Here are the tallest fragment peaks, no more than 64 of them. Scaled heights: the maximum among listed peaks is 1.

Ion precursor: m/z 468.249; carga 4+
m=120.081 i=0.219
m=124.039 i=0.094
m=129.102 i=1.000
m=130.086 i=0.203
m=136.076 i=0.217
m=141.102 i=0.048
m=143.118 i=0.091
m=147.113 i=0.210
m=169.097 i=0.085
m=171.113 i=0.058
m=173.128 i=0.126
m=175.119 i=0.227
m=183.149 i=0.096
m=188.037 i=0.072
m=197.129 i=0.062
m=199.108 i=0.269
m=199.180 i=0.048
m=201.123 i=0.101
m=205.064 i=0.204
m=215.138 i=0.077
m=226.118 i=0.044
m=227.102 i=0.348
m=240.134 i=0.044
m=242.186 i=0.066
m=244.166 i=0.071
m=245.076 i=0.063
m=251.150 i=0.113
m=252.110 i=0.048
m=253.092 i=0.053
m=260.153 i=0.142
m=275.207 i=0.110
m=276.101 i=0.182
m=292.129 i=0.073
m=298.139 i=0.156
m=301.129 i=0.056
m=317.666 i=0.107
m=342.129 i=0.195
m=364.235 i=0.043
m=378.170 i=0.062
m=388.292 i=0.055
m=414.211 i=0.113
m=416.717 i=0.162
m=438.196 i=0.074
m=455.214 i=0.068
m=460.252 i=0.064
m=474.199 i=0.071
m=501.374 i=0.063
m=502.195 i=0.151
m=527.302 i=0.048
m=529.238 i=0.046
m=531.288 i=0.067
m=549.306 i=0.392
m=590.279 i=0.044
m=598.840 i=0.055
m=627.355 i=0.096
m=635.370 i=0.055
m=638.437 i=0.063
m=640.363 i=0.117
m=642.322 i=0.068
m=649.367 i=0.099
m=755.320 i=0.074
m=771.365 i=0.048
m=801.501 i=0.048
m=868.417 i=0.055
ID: GM[+15.9949]APEIPEDLYHLIKK
Posterior probability: 99%
Alternatives: none
Calculated mass: 1868.9706 Da
Share of listed intensity explained: 35%
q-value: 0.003
Residues whose order the peaks leave open: G1-M2, P4-E5, I6-L10
Annotated peaks: 147.113 = y_1, 275.207 = y_2, 388.292 = y_3, 501.374 = y_4, 638.437 = y_5, 801.501 = y_6, 205.064 = b_2, 276.101 = b_3, 502.195 = b_5, 129.102 = y_1-H2O, 130.086 = y_1-NH3, 438.196 = b_5-CH4SO, 474.199 = a_5, 136.076 = immonium Y

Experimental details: Enzymatic digestion was performed using trypsin. Spectra were recorded on Q Exactive using HCD fragmentation.